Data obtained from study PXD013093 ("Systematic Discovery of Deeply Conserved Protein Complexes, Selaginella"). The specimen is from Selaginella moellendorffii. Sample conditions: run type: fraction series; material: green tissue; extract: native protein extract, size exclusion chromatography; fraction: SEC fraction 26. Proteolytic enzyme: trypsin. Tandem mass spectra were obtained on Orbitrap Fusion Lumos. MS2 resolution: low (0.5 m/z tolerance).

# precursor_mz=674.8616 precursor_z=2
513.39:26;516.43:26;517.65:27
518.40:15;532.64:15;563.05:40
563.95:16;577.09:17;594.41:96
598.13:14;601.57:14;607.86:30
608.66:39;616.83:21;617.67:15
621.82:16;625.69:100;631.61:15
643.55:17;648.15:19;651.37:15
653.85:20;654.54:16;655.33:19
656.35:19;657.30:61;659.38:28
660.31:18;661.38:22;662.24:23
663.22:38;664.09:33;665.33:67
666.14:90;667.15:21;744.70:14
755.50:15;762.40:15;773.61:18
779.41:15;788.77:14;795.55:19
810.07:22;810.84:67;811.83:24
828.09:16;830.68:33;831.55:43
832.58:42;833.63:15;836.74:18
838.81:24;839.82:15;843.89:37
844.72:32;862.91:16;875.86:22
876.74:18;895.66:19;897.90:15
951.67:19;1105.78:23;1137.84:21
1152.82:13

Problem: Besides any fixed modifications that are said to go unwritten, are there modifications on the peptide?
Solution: Modifications to report: none.

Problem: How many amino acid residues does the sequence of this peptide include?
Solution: Residue count: 11.

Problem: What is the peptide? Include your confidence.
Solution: VPDEIKEFFPK (0.95)

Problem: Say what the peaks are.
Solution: 625.69 [y10++] | 666.14 [precursor-H2O++] | 795.55 [y6]

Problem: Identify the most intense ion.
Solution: The peak at m/z 625.69 belongs to y10++, i.e. the last 10 residues (PDEIKEFFPK), charge 2+.

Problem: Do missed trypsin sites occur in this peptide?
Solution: The enzyme failed to cut after K6, giving a count of 1.

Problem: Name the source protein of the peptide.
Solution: Inositol polyphosphate multikinase (SELMODRAFT_102174, D8RUK1), residues 41 to 51 (other genes whose proteins hold it: 1).